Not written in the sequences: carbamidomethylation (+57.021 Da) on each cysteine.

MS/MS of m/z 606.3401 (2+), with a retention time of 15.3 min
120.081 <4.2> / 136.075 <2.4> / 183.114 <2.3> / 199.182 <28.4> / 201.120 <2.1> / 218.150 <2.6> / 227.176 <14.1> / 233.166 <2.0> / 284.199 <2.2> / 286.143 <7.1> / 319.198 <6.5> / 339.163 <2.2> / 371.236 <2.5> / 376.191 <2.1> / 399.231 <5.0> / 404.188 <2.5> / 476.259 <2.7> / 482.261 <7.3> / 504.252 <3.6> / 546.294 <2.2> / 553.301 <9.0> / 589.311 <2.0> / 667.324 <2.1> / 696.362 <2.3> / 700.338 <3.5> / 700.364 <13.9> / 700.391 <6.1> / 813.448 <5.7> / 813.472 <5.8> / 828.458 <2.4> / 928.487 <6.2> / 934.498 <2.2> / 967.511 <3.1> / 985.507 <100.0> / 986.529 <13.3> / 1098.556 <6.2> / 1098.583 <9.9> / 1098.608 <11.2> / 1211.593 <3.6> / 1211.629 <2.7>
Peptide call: IIGDIFAYTAK (confidence 99%)
Calculated monoisotopic mass: 1210.6598 Da
Intensity explained: 70%
Source protein: methylmalonyl-CoA mutase (A0A0K0EKK3)
Protein positions: 232-242
Neutral mass: 1210.666 Da
Assignments:
120.081 <4.2> (F immonium) / 136.075 <2.4> (Y immonium) / 183.114 <2.3> (?) / 199.182 <28.4> (a2) / 201.120 <2.1> (y2-NH3) / 218.150 <2.6> (y2) / 227.176 <14.1> (b2) / 233.166 <2.0> (?) / 284.199 <2.2> (b3) / 286.143 <7.1> (?) / 319.198 <6.5> (y3) / 339.163 <2.2> (?) / 371.236 <2.5> (?) / 376.191 <2.1> (internal-DIF) / 399.231 <5.0> (b4) / 404.188 <2.5> (?) / 476.259 <2.7> (?) / 482.261 <7.3> (y4) / 504.252 <3.6> (?) / 546.294 <2.2> (?) / 553.301 <9.0> (y5) / 589.311 <2.0> (?) / 667.324 <2.1> (?) / 696.362 <2.3> (?) / 700.338 <3.5> (?) / 700.364 <13.9> (y6) / 700.391 <6.1> (?) / 813.448 <5.7> (y7) / 813.472 <5.8> (?) / 828.458 <2.4> (?) / 928.487 <6.2> (y8) / 934.498 <2.2> (?) / 967.511 <3.1> (?) / 985.507 <100.0> (y9) / 986.529 <13.3> (?) / 1098.556 <6.2> (?) / 1098.583 <9.9> (y10) / 1098.608 <11.2> (?) / 1211.593 <3.6> (?) / 1211.629 <2.7> (?)

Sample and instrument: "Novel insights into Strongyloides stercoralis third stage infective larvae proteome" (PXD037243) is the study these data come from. Organism(s): Strongyloides stercoralis. The study characterises the proteome of Strongyloides stercoralis infective third-stage larvae (iL3) cultured from the stool of an infected person. Identified proteins were annotated by GO and InterPro terms and screened for low homology and predicted B-cell epitopes to propose serodiagnostic candidates. There is no comparison between conditions. The sample: material: infective third-stage larvae (iL3); time: 3 days agar plate culture; extract: RapiGest SF in TEAB lysate, tryptic digest. Enzymatic digestion was performed using trypsin. Instrument used: TripleTOF 5600.